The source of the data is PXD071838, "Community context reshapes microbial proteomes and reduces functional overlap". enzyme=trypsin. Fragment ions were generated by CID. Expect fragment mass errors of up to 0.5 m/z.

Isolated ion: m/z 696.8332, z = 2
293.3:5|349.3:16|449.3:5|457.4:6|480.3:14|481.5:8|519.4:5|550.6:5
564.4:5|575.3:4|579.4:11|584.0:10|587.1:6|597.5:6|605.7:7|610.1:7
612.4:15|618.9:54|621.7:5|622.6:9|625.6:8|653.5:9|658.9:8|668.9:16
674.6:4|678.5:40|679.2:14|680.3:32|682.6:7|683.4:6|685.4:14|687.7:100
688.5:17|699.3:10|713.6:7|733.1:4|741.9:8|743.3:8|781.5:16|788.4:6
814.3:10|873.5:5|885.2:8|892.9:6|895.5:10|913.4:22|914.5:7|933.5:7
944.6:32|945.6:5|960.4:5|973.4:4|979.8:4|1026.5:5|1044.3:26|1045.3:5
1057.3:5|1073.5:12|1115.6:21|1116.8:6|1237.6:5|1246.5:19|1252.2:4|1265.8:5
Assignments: y3+ +AMK 349.3; y4+ +M 480.3; y5+ +V 579.4; y6+ +T 680.3; y7+ +T 781.5; y8+ +Y 944.6; y9+ +E 1073.5; y10++ +Y 618.9; b4+ 449.3; b5+ +Y 612.4; b7+ +TT 814.3; b8+ +V 913.4; b9+ +M 1044.3; b10+ +A 1115.6; b11+ +M 1246.5; b8-H2O+ 895.5; b9-H2O+ 1026.5; a6+ 685.4; parent-H2O++ 687.7; b8+ isotope 914.5; y8+ isotope 945.6; b9+ isotope 1045.3
Leading candidate: GVYEYTTVMAMK (high, 99%)
Modified residues: none; Formula: C62H97N13O19S2; Calculated monoisotopic mass: 1391.6465 Da; Precursor neutral mass: 1391.652 Da